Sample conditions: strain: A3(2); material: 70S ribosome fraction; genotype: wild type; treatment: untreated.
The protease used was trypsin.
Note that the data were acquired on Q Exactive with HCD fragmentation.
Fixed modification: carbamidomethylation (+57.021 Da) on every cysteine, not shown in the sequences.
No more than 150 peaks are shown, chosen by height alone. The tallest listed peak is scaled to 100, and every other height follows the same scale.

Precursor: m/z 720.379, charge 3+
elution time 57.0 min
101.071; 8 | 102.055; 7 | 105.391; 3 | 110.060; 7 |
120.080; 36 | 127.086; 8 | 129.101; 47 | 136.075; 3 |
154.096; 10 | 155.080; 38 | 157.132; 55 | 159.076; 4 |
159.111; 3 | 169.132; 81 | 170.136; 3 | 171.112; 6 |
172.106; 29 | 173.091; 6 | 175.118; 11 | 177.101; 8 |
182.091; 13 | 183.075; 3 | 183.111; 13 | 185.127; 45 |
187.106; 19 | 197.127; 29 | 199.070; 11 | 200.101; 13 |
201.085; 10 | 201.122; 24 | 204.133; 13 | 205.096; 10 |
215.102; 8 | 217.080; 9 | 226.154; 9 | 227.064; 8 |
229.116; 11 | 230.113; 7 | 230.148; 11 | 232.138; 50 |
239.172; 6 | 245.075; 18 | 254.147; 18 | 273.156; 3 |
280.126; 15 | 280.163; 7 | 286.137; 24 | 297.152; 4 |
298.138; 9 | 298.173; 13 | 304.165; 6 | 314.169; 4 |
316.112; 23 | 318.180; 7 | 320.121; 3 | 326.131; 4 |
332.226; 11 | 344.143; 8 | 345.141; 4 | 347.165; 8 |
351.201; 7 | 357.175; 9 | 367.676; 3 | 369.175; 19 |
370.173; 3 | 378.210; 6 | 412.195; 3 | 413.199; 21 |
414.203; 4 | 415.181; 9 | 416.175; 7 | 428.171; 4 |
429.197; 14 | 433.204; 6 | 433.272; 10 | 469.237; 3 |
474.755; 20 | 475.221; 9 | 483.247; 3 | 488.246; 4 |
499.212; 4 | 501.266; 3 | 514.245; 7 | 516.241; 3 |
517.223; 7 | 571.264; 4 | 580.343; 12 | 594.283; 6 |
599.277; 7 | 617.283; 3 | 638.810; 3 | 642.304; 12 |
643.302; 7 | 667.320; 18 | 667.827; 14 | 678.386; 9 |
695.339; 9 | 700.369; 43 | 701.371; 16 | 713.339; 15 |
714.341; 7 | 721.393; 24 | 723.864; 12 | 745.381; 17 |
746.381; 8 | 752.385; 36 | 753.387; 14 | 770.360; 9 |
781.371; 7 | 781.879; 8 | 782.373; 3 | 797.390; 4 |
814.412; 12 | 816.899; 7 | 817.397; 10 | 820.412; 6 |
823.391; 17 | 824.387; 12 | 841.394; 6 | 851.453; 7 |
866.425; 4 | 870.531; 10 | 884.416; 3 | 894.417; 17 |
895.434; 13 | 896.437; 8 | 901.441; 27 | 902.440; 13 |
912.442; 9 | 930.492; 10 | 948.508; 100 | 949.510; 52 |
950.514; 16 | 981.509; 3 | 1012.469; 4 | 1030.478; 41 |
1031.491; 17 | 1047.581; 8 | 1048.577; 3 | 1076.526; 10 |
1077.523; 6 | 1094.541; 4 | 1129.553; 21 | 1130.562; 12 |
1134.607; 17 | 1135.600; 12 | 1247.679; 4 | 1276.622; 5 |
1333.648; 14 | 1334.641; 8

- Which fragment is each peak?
  a1+ at 101.071, Imm-F at 120.080, y1-H2O+ at 129.101, a2+ at 172.106, b2-H2O+ at 182.091, b2-NH3+ at 183.075, y2-NH3+ at 187.106, b2+ at 200.101, y2+ at 204.133, int TGA at 230.113, int PVG at 254.147, b3-NH3+ at 280.126, int PVT-H2O at 280.163, b3+ at 297.152, int PVT at 298.173, int GDF at 320.121, y3+ at 332.226, int PVGD at 369.175, b4-H2O+ at 378.210, int PVTD at 413.199, int PVTD isotope at 414.203, y4+ at 433.272, y9++ at 474.755, int PVTDT at 514.245, int PVGDF at 516.241, int PVTDTG at 571.264, y5+ at 580.343, b6-H2O+ at 594.283, int PVGDFT at 617.283, b7-H2O+ at 695.339, b7+ at 713.339, b7+ isotope at 714.341, y7+ at 752.385, y7+ isotope at 753.387, b8+ at 770.360, b9-H2O+ at 823.391, b9-H2O+ isotope at 824.387, b9+ at 841.394, y8+ at 851.453, b10-H2O+ at 894.417, b10+ at 912.442, y9-H2O+ at 930.492, y9+ at 948.508, y9+ isotope at 949.510, y9+ 2nd isotope at 950.514, y10+ at 1047.581, y10+ isotope at 1048.577, b12-H2O+ at 1094.541, y11+ at 1134.607, y12+ at 1247.679

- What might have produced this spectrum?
  QAPVTDTGAAISVPVGDFTKGK, 99%
Another precursor seems to contribute: LAEDVADLGFVESNPKQDGR/3 at m/z 720.69, with y1+ at 175.118, b2+ at 185.127, y2+ at 232.138, b3+ at 314.169, y3+ at 347.165, b4+ at 429.197, y4+ at 475.221, y6+ at 700.369, y7+ at 814.412, y8+ at 901.441, y9+ at 1030.478, b10+ at 1031.491, y10+ at 1129.553, b11+ at 1130.562, y11+ at 1276.622